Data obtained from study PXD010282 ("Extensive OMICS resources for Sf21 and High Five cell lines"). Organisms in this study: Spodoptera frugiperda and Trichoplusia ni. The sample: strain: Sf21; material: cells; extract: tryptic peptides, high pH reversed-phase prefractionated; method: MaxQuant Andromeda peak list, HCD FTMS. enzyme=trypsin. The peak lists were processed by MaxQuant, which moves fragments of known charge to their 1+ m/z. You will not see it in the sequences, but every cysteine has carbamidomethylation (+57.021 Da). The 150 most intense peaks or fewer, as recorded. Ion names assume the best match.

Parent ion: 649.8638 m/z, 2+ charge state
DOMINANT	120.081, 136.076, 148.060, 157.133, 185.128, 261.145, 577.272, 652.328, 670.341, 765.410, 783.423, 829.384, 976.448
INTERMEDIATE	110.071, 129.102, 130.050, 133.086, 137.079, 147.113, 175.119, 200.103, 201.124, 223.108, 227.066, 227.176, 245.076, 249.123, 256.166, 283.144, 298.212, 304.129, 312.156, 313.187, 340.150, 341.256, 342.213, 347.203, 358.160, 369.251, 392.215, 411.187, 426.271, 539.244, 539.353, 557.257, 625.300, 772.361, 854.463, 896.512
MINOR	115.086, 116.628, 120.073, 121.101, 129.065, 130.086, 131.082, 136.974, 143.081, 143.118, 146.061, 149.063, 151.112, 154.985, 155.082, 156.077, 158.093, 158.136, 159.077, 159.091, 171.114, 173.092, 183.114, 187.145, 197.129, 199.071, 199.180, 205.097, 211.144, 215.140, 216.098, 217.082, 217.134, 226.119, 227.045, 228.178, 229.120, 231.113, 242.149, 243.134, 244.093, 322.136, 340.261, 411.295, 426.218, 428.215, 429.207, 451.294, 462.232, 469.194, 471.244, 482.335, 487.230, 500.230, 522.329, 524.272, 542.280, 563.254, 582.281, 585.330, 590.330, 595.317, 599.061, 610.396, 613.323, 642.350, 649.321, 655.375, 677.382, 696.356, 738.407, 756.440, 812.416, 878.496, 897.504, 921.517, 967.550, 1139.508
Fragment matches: y1-H2O 130.050, y1 148.060, y1 M+1 149.063, a2 217.082, b2-H2O 227.066, y2-H2O 243.134, b2 245.076, internal-LAA 256.166, y2 261.145, internal-LLA 298.212, internal-IAQ 313.187, b3-H2O 340.150, internal-LLL 340.261, b3 358.160, internal-LLAA 369.251, b4-H2O 411.187, internal-LLLA 411.295, internal-IAQL 426.271, internal-DIAQ 428.215, b5-H2O 539.244, b5 557.257, a6 642.350, b6-H2O 652.328, b6 670.341, b7-H2O 765.410, b7 783.423, b8-H2O 878.496, b8 896.512, b9 967.550
What it could be: {"EDIAQLLLAAIE": "high"}
PTMs: none
Calculated mass: 1297.7129 Da
Explained intensity: 39%
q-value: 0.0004
Protein match: Coatomer subunit gamma (LOC118280356, A0A2H1WIN6)
Precursor neutral mass: 1297.713 Da